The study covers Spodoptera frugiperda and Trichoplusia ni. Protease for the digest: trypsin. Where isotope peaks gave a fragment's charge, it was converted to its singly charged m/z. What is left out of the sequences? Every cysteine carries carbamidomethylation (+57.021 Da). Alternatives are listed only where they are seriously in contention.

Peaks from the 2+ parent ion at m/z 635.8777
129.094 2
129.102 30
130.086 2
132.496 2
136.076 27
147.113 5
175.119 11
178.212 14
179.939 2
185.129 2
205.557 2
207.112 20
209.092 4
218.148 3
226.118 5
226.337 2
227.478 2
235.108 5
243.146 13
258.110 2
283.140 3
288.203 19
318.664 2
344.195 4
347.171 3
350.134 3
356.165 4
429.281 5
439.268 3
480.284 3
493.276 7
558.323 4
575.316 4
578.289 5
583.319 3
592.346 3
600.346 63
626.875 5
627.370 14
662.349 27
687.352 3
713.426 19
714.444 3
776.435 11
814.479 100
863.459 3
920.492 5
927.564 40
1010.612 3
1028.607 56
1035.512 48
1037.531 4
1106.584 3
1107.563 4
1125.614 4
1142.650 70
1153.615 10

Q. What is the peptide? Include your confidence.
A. KNTITLPASVAR (confidence 0.99)

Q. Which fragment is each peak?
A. 175.119 y(1), 226.118 b(2)-NH3, 243.146 b(2), 344.195 b(3), 439.268 b(4)-H2O, 558.323 b(5), 583.319 y(6)-NH3, 600.346 y(6), 626.875 precursor-H2O²⁺, 627.370 precursor-NH3²⁺, 713.426 y(7), 814.479 y(8), 927.564 y(9), 1010.612 y(10)-H2O, 1028.607 y(10), 1125.614 y(11)-NH3, 1142.650 y(11)

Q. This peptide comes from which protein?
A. Elongator complex protein 1 (LOC113503364, A0A7E5WLQ1, Trichoplusia ni), residues 512 to 523.

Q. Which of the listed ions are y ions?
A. y1, y6, y7, y8, y9, y10 and y11.